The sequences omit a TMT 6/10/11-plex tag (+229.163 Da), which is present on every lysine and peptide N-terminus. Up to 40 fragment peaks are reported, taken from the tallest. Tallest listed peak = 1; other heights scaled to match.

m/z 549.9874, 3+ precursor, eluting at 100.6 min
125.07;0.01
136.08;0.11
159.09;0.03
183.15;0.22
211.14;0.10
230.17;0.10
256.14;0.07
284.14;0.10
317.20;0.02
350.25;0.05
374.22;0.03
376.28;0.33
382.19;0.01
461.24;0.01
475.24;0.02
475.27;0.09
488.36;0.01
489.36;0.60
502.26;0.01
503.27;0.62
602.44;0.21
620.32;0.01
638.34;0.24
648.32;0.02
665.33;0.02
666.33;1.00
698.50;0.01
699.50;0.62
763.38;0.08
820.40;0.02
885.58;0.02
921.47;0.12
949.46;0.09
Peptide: SGEYPWPIIK
P(correct): 99%
Modified residues: only the fixed ones | Formula: C74[13C]8H124N14[15N]2O19 | Error: -2.1 ppm | Intensity explained: 97% | Precursor neutral mass: 1646.940 Da
Labelled peaks:
- 136.08: imm Y
- 159.09: imm W
- 183.15: internal PI-28
- 211.14: internal PI
- 230.17: tag ion
- 256.14: internal PW-28
- 284.14: internal PW
- 317.20: b1
- 350.25: y4^2
- 374.22: b2
- 376.28: y1
- 475.27: a3
- 489.36: y2
- 503.27: b3
- 602.44: y3
- 638.34: a4
- 648.32: b4-18
- 666.33: b4
- 699.50: y4
- 763.38: b5
- 885.58: y5
- 921.47: a6
- 949.46: b6

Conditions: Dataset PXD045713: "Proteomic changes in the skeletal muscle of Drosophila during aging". In terms of species, the sample is from Drosophila melanogaster. The digest was prepared with trypsin. Which instrument and fragmentation? Orbitrap Fusion and HCD.